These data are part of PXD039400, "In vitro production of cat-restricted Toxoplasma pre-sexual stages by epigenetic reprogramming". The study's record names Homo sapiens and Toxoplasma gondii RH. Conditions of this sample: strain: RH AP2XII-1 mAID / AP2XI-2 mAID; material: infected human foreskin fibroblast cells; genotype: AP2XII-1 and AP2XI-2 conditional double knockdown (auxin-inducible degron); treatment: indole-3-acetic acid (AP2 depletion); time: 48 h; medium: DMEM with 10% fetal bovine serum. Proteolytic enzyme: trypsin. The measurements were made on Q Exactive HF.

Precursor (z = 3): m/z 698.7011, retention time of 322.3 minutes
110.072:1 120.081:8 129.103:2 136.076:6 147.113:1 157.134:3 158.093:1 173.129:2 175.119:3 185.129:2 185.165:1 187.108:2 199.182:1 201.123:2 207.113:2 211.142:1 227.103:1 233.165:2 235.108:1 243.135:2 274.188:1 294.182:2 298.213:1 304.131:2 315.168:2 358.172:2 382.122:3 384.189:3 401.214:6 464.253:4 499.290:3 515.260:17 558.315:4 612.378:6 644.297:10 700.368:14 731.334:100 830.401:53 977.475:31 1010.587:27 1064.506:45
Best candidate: ALLSNILAAYSFVSENPER [0.99]
Mods: none
Chemical formula: C94H148N24O30
Theoretical neutral mass: 2093.0793 Da
Precursor error: +1.0 ppm
Share of listed intensity explained: 81%
Backbone bonds with an ion: 12 of 18
Taxon: Homo sapiens
Neutral mass: 2093.081 Da
Specificity: one end was not made by the enzyme
Peak identities: 120.081 is immonium F, 136.076 is immonium Y, 157.134 is a2, 158.093 is y1-17, 173.129 is int. LS-28, 175.119 is y1, 185.129 is b2, 187.108 is int. VS, 201.123 is int. LS, 207.113 is int. AY-28, 227.103 is int. PE, 235.108 is int. AY, 298.213 is b3, 315.168 is int. LSN, 384.189 is y3-17, 401.214 is y3, 499.290 is b5, 515.260 is y4, 612.378 is b6, 644.297 is y5, 731.334 is y6, 830.401 is y7, 977.475 is y8, 1064.506 is y9